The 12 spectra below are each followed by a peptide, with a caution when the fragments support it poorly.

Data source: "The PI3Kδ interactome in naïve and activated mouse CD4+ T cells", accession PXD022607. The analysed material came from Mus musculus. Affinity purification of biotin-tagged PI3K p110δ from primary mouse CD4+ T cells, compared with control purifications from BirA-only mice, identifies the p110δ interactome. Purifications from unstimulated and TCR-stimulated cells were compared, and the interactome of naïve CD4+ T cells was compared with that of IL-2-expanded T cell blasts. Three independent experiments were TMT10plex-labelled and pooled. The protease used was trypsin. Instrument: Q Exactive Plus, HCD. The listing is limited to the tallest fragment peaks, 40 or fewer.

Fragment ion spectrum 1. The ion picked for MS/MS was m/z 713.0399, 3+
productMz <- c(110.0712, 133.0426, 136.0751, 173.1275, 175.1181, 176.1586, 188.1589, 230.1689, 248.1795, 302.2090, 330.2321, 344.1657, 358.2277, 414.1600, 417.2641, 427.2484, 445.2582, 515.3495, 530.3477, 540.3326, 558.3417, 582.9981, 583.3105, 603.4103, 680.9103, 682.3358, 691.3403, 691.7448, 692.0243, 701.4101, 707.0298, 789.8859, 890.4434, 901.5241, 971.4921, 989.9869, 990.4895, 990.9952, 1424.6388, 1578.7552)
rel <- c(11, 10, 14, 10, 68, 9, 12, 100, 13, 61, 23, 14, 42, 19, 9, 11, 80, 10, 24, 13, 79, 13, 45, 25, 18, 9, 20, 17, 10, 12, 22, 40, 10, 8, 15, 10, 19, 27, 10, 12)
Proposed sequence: (tmt)-QSIPSNDC(cam)SSLDAK(tmt)R via the M+1 peak
Reliability: 90%
Also possible: none
What each peak is: C(cam) immonium (133.0426), y1 (175.1181), cleaved tag (230.1689), y3(2+) (302.2090), a1 (330.2321), b1 (358.2277), internal PSND (414.1600), a2 (417.2641), b2-18 (427.2484), b2 (445.2582), y2-17 (515.3495), a3 (530.3477), b3-18 (540.3326), b3 (558.3417), y8(2+) (583.3105), y3 (603.4103), y4-17 (701.4101), p-17(3+) (707.0298), y12(2+) (789.8859), y6-17 (901.5241), b7 (971.4921), y12 (1578.7552)

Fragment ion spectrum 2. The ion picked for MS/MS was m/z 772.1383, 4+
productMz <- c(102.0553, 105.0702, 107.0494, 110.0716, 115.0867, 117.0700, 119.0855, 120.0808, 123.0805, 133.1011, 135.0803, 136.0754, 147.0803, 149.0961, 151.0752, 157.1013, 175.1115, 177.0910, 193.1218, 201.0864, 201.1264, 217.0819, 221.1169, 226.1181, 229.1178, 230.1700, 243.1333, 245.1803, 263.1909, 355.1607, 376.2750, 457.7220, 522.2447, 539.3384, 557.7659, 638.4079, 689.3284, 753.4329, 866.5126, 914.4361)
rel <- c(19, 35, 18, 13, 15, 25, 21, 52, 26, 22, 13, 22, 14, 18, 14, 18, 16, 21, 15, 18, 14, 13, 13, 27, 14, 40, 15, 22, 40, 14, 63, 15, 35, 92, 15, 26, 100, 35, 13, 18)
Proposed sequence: (tmt)-TENDPQEAESELALDAEFLDVYK(tmt) via the M+1 peak
Reliability: 90%
Also possible: none
What each peak is: E immonium (102.0553), F immonium (120.0808), Y immonium (136.0754), internal EA (201.0864), internal ES (217.0819), internal PQ (226.1181), internal LD (229.1178), cleaved tag (230.1700), internal EL (243.1333), internal PQE (355.1607), y1 (376.2750), y2 (539.3384), y3 (638.4079), b4 (689.3284), y4 (753.4329), y5 (866.5126), b6 (914.4361)

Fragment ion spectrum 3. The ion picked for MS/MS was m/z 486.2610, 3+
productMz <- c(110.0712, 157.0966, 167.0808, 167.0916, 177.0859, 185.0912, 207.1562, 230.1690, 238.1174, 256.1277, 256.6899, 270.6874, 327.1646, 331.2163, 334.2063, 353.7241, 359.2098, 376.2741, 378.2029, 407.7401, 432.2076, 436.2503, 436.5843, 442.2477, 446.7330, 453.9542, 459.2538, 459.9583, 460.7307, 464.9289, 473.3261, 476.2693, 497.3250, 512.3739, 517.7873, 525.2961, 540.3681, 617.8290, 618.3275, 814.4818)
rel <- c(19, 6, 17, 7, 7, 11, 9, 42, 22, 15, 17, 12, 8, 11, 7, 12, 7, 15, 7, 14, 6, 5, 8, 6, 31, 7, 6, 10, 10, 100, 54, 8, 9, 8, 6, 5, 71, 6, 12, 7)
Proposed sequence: (tmt)-EM(ox)HFH(cam)PK(tmt)
Reliability: 90%
Also possible: none
What each peak is: H immonium (110.0712), cleaved tag (230.1690), a1 (331.2163), y3(2+) (334.2063), b1 (359.2098), y1 (376.2741), y4(2+) (407.7401), b2-64 (442.2477), p-64(3+) (464.9289), y2 (473.3261), y5(2+) (476.2693)

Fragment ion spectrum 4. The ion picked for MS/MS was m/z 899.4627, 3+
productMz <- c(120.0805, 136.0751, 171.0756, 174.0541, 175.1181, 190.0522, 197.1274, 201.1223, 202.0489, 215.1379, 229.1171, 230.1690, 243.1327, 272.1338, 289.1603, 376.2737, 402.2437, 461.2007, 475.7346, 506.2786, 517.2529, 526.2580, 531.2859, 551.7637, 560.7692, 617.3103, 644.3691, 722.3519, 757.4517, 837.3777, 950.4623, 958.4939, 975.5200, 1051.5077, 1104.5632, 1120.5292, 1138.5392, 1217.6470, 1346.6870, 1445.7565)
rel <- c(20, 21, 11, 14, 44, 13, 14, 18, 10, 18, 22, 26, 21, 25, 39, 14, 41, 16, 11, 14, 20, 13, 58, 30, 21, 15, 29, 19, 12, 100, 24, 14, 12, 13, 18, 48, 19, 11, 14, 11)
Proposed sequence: (tmt)-FESEDLTSIVELEW(diox)LLEINR
Reliability: 90%
Also possible: none
What each peak is: F immonium (120.0805), y1 (175.1181), internal LT-18 (197.1274), internal SI (201.1223), internal LT (215.1379), internal DL (229.1171), cleaved tag (230.1690), internal EL (243.1327), y2-17 (272.1338), y2 (289.1603), y3 (402.2437), internal LEW(diox) (461.2007), b2 (506.2786), y4 (531.2859), y5 (644.3691), b4 (722.3519), y6 (757.4517), b5 (837.3777), b6 (950.4623), y7-17 (958.4939), y7 (975.5200), b7 (1051.5077), y8 (1104.5632), b8-18 (1120.5292), b8 (1138.5392), y9 (1217.6470), y10 (1346.6870), y11 (1445.7565)

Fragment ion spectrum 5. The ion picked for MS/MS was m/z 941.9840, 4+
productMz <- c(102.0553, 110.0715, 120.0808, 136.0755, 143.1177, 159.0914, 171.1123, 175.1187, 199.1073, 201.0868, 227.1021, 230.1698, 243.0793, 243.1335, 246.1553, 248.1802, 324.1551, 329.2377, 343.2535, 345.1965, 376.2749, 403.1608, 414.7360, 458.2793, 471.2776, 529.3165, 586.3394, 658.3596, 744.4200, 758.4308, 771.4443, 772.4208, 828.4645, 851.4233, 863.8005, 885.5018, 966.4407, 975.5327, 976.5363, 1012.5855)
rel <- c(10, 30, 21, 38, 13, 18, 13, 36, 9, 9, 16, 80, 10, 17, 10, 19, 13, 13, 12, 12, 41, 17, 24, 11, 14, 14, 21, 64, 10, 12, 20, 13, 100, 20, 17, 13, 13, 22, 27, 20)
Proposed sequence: (tmt)-DLAEIGIAVGNNDVK(tmt)QPEGTGM(ox)IDEEFTVAR via the M+2 peak
Reliability: 70%
Also possible: (tmt)-DLAEIGIAVGN(deam)NDVK(tmt)QPEGTGM(ox)IDEEFTVAR via the M+1 peak, probability 5%; (tmt)-DLAEIGIAVGNN(deam)DVK(tmt)QPEGTGM(ox)IDEEFTVAR via the M+1 peak, probability 5%
What each peak is (first sequence): E immonium (102.0553), F immonium (120.0808), y1 (175.1187), cleaved tag (230.1698), y2 (246.1553), b1 (345.1965), b2 (458.2793), b3 (529.3165), b4 (658.3596), b5 (771.4443), b6 (828.4645), y7 (851.4233), b8 (1012.5855)

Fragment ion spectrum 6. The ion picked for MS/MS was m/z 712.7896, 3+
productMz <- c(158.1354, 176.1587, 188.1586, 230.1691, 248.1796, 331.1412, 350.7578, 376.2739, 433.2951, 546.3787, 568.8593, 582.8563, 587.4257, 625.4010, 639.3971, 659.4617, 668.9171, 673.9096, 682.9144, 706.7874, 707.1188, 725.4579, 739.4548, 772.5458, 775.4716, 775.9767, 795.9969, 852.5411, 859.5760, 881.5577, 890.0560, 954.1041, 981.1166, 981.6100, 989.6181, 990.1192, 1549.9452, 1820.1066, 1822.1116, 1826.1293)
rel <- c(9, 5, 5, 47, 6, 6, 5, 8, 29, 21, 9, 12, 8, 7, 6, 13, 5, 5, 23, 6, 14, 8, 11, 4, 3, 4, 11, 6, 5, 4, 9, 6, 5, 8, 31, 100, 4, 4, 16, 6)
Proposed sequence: (tmt)-K(tmt)ILK(tmt)QFEQ(deam)GK(tmt)
Reliability: 20%
Also possible: (tmt)-K(tmt)ILK(tmt)Q(deam)FEQGK(tmt), probability 15%; (tmt)-K(tmt)ILK(tmt)QFEQGK(tmt) via the M+1 peak, probability 5%
What each peak is (first sequence): cleaved tag (230.1691), b2(2+) (350.7578), y1 (376.2739), y2 (433.2951), b1 (587.4257), p-18(3+) (706.7874), p-17(3+) (707.1188), y9(2+) (775.4716), y9(2+) 13C (775.9767), b8(2+) (852.5411)

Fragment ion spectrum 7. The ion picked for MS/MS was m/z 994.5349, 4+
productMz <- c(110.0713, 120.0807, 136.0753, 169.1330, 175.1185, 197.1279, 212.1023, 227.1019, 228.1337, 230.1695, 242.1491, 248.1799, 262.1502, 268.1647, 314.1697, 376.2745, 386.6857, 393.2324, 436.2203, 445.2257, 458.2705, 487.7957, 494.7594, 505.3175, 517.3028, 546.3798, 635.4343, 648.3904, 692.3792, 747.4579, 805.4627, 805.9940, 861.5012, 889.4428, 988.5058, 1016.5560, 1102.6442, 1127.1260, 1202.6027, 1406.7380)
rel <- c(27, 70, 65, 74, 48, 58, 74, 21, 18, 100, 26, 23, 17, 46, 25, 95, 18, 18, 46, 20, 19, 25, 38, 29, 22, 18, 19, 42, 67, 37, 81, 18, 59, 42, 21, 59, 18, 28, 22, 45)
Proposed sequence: (tmt)-FGTLVNLQVAYN(deam)GDPEGALIQFATYEEAK(tmt)K(tmt)
Reliability: 55%
Also possible: none
What each peak is: F immonium (120.0807), Y immonium (136.0753), cleaved tag (230.1695), internal GAL (242.1491), y1 (376.2745), b4 (648.3904), b5 (747.4579), b6 (861.5012), b8 (1102.6442), y16(2+) (1127.1260)

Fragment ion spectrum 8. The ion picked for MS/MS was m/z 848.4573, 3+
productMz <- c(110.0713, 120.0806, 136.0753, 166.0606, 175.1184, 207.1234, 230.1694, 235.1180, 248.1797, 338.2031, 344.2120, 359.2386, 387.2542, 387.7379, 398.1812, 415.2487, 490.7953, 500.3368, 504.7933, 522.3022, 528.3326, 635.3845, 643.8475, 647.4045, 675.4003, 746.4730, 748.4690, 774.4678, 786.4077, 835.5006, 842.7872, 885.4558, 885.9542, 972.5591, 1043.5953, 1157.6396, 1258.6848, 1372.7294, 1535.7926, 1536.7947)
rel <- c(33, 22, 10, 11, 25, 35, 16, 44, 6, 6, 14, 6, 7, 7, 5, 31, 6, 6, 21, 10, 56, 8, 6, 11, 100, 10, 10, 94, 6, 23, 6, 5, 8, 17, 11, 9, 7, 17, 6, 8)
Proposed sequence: not identified

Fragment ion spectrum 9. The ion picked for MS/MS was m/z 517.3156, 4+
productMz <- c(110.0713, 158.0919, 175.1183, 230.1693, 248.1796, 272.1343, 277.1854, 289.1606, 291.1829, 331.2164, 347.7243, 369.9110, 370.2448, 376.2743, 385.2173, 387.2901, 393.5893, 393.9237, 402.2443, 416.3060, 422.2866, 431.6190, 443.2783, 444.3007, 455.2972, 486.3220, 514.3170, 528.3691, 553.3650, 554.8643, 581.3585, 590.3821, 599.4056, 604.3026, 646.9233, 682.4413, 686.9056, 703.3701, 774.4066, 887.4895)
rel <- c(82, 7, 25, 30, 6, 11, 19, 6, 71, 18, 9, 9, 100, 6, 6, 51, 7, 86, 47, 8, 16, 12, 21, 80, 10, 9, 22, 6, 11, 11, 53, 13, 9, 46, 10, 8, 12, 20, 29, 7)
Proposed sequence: unidentified

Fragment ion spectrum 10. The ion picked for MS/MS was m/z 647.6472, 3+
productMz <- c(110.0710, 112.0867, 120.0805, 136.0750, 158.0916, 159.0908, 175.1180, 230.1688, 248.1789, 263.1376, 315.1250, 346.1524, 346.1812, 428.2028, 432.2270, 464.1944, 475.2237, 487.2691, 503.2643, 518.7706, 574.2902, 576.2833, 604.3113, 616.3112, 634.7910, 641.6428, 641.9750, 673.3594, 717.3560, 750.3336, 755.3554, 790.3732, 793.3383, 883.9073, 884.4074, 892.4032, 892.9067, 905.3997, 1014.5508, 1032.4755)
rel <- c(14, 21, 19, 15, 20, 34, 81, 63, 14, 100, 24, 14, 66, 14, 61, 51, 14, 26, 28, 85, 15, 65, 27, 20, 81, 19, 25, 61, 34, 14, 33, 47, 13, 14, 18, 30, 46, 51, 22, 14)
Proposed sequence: (tmt)-SDATADDLIDVVEGNR with a sodium ion in place of a proton (+21.982 Da) (unlocalised)
Reliability: 90%
Also possible: none
What each peak is: R-17 immonium (112.0867), y1-17 (158.0916), y1 (175.1180), cleaved tag (230.1688), y3 (346.1812), b2 (432.2270), y4 (475.2237), b3 (503.2643), y5 (574.2902), y10(2+) (576.2833), b4 (604.3113), p-18(3+) (641.6428), p-17(3+) (641.9750), y6 (673.3594), y14(2+) (755.3554), b6 (790.3732), y9 (1014.5508)

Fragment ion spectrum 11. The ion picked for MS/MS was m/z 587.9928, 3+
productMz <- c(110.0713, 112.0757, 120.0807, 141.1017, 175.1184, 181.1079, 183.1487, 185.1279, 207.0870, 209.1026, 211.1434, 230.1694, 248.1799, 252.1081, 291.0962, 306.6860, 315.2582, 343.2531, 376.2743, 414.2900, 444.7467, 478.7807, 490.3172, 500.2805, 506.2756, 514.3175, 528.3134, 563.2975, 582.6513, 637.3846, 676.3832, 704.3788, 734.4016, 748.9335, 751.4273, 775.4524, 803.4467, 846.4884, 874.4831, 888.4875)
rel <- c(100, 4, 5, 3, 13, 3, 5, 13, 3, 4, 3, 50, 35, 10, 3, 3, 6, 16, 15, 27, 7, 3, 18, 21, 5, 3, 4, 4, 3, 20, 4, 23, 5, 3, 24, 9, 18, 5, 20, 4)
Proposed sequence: (tmt)-IAPYEAHNFNK(tmt)
Reliability: 75%
Also possible: none
What each peak is: H immonium (110.0713), F immonium (120.0807), internal AH-28 (181.1079), internal AH (209.1026), cleaved tag (230.1694), internal HN (252.1081), a1 (315.2582), b1 (343.2531), y1 (376.2743), b2 (414.2900), y5(2+) (444.7467), y2 (490.3172), b7(2+) (506.2756), b8(2+) (563.2975), y3 (637.3846), y4-17 (734.4016), y4 (751.4273), a5 (775.4524), b5 (803.4467), a6 (846.4884), b6 (874.4831), y5 (888.4875)

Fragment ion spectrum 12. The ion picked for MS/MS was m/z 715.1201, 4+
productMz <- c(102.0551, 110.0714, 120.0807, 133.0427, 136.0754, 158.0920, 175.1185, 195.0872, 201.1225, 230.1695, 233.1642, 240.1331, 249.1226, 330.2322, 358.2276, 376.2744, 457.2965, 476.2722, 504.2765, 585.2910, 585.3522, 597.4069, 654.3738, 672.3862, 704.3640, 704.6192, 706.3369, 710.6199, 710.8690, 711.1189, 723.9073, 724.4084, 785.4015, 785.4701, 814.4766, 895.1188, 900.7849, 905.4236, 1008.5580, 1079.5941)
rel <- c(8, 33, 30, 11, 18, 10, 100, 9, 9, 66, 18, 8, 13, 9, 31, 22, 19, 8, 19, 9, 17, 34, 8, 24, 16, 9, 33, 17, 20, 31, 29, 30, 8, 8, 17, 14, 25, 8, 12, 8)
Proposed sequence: (tmt)-QVQSLTC(cam)EVDALK(tmt)GTNESLER with a sodium ion in place of a proton (+21.982 Da); the site is not settled
Reliability: 40%
Also possible: none
What each peak is: E immonium (102.0551), C(cam) immonium (133.0427), y1-17 (158.0920), y1 (175.1185), cleaved tag (230.1695), a1 (330.2322), b1 (358.2276), b2 (457.2965), y4 (504.2765), b3 (585.3522), b4-18 (654.3738), b4 (672.3862), p-18(4+) (710.6199), p-17(4+) (710.8690), p-17(4+) 13C (711.1189), y11(2+) (723.9073), y11(2+) 13C (724.4084), b5 (785.4701), y8 (905.4236)